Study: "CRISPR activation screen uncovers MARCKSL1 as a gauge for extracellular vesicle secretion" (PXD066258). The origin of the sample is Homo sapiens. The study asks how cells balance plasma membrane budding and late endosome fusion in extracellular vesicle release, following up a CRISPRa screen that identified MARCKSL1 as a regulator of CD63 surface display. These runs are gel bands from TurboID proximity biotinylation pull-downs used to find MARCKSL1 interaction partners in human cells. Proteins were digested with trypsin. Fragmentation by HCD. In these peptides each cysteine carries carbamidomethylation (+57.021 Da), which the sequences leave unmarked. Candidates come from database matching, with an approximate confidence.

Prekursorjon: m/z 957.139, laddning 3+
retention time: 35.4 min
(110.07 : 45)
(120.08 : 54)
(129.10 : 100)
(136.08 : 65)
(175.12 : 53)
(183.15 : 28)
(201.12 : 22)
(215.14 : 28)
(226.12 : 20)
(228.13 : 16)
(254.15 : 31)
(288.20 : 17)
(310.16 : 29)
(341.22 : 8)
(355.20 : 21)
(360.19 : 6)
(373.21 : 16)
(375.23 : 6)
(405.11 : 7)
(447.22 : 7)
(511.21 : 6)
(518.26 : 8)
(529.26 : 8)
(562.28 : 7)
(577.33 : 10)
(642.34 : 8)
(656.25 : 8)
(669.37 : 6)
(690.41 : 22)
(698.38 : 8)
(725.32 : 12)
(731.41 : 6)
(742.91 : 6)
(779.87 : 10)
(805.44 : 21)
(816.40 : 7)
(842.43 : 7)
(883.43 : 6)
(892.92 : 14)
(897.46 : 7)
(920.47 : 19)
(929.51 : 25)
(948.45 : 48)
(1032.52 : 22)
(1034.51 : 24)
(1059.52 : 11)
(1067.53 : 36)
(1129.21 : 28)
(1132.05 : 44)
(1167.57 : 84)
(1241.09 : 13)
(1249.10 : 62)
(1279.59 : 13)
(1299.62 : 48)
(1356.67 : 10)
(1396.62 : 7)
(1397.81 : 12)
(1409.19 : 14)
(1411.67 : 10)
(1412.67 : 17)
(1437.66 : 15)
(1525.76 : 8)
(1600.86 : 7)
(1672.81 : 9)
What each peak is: 1167.57 y21++, 136.08 imm. Y, 1249.10 y22++, 175.12 y1, 1299.62 y23++, 1132.05 y20++, 1067.53 y19++, 254.15 b3-H2O, 215.14 internal LT, 1034.51 y9, 201.12 internal SL, 690.41 y6, 805.44 y7, 355.20 b4-H2O, 920.47 y8, 288.20 y2, 373.21 b4, 1437.66 y13, 1279.59 y11, 577.33 y5, 518.26 b5-H2O, 375.23 y3
Candidate peptides:
#1 ASLTYAEAQLRIDSANMNDDITTSLR	0.99
Mods: none; Chemical formula: C119H197N35O45S; Calculated monoisotopic mass: 2868.3924 Da; Cleavages seen: 15 of 25; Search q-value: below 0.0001; Protein match: Exosome complex exonuclease RRP44 (DIS3, Q9Y2L1); Location: 586-611; Neutral mass: 2868.395 Da; Order taken from the database: A1-L3, A8-D13, S14-A15, N16-M17